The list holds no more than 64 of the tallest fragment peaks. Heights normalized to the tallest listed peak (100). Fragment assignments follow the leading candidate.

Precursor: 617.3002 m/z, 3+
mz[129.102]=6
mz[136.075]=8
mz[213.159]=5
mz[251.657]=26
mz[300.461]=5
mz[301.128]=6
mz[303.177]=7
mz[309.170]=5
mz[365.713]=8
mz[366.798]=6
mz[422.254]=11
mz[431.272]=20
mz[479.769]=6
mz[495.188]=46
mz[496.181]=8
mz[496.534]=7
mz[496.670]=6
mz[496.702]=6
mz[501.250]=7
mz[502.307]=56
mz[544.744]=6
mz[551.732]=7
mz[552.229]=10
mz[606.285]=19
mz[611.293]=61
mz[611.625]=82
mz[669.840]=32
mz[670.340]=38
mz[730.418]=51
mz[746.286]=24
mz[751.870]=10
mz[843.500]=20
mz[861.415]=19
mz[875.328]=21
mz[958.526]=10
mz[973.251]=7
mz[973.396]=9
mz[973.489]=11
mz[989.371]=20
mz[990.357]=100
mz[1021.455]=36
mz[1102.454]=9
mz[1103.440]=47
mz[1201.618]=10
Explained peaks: 303.18: y2, 431.27: y3, 502.31: y4, 251.66: y4++, 309.17: y5++, 730.42: y6, 365.71: y6++, 843.50: y7, 422.25: y7++, 958.53: y8, 479.77: y8++, 1201.62: y10, 669.84: y11++, 501.25: y12+++, 861.42: y14++, 495.19: b4-NH3, 746.29: b6-NH3, 875.33: b7-NH3, 989.37: b8-H2O, 990.36: b8-NH3, 1102.45: b9-H2O, 1103.44: b9-NH3, 551.73: b9-H2O++, 552.23: b9-NH3++, 611.29: parent-H2O+++, 611.63: parent-NH3+++, 301.13: int. YH, 136.08: immonium Y, 670.34: y11++ isotope
Assignment: QGYYHNEDLIDAKQR (99%)
Molecular formula: C80H120N24O27 | Calculated mass: 1848.8755 Da | Explained intensity: 84% | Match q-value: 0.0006 | Taxon: Spironucleus salmonicida | Stretches of unproven order: G2-Y3, N6-E7, Q14-R15

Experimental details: The origin of the sample is Spironucleus salmonicida. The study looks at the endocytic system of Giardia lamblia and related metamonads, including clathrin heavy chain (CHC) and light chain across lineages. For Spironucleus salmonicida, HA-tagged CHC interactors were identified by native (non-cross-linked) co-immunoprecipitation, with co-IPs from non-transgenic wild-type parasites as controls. Recorded for this sample: extract: native anti-HA co-immunoprecipitation eluate. The proteins had been digested by trypsin. These spectra were measured on Orbitrap Fusion Lumos.